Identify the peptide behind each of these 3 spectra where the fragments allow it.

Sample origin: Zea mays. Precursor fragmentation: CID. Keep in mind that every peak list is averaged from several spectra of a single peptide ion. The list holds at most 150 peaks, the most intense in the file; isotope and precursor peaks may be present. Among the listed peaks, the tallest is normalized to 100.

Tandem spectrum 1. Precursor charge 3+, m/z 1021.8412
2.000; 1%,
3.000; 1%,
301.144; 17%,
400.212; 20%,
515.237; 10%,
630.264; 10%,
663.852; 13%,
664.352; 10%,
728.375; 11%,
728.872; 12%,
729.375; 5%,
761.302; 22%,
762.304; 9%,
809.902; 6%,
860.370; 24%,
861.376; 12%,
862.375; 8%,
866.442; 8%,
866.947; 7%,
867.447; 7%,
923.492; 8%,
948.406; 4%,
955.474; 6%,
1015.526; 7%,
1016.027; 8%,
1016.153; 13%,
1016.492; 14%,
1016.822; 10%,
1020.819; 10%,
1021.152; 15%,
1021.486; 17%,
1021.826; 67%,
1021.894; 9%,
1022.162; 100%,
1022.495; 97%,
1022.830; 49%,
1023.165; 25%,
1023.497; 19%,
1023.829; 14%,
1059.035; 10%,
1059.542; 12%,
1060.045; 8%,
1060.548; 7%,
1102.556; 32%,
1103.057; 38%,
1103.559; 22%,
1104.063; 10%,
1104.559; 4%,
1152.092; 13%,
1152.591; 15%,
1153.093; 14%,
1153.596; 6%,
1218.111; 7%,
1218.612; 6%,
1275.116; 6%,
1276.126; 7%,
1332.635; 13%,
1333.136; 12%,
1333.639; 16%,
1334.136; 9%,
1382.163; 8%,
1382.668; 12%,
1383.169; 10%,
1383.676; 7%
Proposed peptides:
* SNVVDDMVSSNAILYEPGEHPDHVVVIK, probability 90%
Matched intensity: 80%
Assigned peaks: 301.144 b(3), 400.212 b(4), 515.237 b(5), 630.264 b(6), 663.852 y(12) 2+, 664.352 y(12) 2+ isotope, 728.375 y(13) 2+, 728.872 y(13) 2+ isotope, 729.375 y(13) 2+ 2nd isotope, 761.302 b(7), 762.304 b(7) isotope, 809.902 y(14) 2+, 860.370 b(8), 861.376 b(8) isotope, 862.375 b(8) 2nd isotope, 866.442 y(15) 2+, 866.947 y(15) 2+ isotope, 867.447 y(15) 2+ 2nd isotope, 1015.526 y(18) 2+, 1016.027 y(18) 2+ isotope, 1016.153 parent-NH3 3+, 1016.492 parent-NH3 3+ isotope, 1016.822 parent-NH3 3+ 2nd isotope, 1021.826 parent 3+, 1022.162 parent 3+ isotope, 1022.495 parent 3+ 2nd isotope, 1022.830 parent 3+ 3rd isotope, 1059.035 y(19) 2+, 1059.542 y(19) 2+ isotope, 1060.045 y(19) 2+ 2nd isotope, 1060.548 y(19) 2+ 3rd isotope, 1102.556 y(20) 2+, 1103.057 y(20) 2+ isotope, 1103.559 y(20) 2+ 2nd isotope, 1104.063 y(20) 2+ 3rd isotope, 1152.092 y(21) 2+, 1152.591 y(21) 2+ isotope, 1153.093 y(21) 2+ 2nd isotope, 1153.596 y(21) 2+ 3rd isotope, 1275.116 y(23) 2+, 1382.163 y(25) 2+, 1382.668 y(25) 2+ isotope, 1383.169 y(25) 2+ 2nd isotope, 1383.676 y(25) 2+ 3rd isotope

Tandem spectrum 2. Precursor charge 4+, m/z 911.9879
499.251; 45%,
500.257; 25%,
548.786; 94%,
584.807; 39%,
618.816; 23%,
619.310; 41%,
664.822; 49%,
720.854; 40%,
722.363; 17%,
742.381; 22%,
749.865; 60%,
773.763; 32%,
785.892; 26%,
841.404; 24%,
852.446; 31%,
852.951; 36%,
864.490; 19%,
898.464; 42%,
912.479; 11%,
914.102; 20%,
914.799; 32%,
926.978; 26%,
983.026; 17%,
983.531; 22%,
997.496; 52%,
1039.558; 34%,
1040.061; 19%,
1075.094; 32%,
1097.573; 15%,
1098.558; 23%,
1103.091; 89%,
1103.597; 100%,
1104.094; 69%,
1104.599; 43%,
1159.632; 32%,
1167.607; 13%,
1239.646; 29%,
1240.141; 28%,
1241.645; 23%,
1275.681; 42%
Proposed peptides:
* SSGHVLPYVGVAC[Carbamidomethyl]LGAILFGYHLGVVNGALEYLAK, probability 60%
Assigned peaks: 499.251 b(10) 2+, 548.786 b(11) 2+, 720.854 b(14) 2+, 841.404 b(8), 852.446 y(16) 2+, 852.951 y(16) 2+ isotope, 997.496 b(10), 1103.091 y(21) 2+, 1103.597 y(21) 2+ isotope, 1104.094 y(21) 2+ 2nd isotope, 1104.599 y(21) 2+ 3rd isotope, 1159.632 y(22) 2+, 1167.607 b(12), 1239.646 y(23) 2+, 1240.141 y(23) 2+ isotope

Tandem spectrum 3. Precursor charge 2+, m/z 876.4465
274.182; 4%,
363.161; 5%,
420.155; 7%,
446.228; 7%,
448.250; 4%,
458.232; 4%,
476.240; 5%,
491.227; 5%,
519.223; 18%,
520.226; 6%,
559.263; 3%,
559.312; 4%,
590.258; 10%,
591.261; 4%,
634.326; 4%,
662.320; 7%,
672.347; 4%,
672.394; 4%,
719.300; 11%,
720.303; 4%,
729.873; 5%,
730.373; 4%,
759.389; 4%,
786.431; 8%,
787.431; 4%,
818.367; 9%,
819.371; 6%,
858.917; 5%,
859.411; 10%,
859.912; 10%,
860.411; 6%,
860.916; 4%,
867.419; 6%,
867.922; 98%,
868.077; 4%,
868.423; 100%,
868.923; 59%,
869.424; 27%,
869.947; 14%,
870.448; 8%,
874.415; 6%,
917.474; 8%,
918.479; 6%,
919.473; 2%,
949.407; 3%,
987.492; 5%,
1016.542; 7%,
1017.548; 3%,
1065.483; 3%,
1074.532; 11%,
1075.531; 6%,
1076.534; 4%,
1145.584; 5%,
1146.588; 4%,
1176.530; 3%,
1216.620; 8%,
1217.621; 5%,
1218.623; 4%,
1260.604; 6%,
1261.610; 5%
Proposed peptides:
* QGHNVAEVMNLIGDVR, probability 99%
Matched intensity: 74%
Assigned peaks: 274.182 y(2), 420.155 b(4)-NH3, 446.228 y(4), 458.232 internal-VMNL, 519.223 b(5)-NH3, 520.226 b(5)-NH3 isotope, 559.312 y(5), 590.258 b(6)-NH3, 591.261 b(6)-NH3 isotope, 672.394 y(6), 719.300 b(7)-NH3, 720.303 b(7)-NH3 isotope, 786.431 y(7), 787.431 y(7) isotope, 818.367 b(8)-NH3, 819.371 b(8)-NH3 isotope, 867.922 parent-NH3 2+, 868.423 parent-NH3 2+ isotope, 868.923 parent-NH3 2+ 2nd isotope, 869.424 parent-NH3 2+ 3rd isotope, 917.474 y(8), 918.479 y(8) isotope, 919.473 y(8) 2nd isotope, 949.407 b(9)-NH3, 1016.542 y(9), 1017.548 y(9) isotope, 1145.584 y(10), 1146.588 y(10) isotope, 1176.530 b(11)-NH3, 1216.620 y(11), 1217.621 y(11) isotope, 1218.623 y(11) 2nd isotope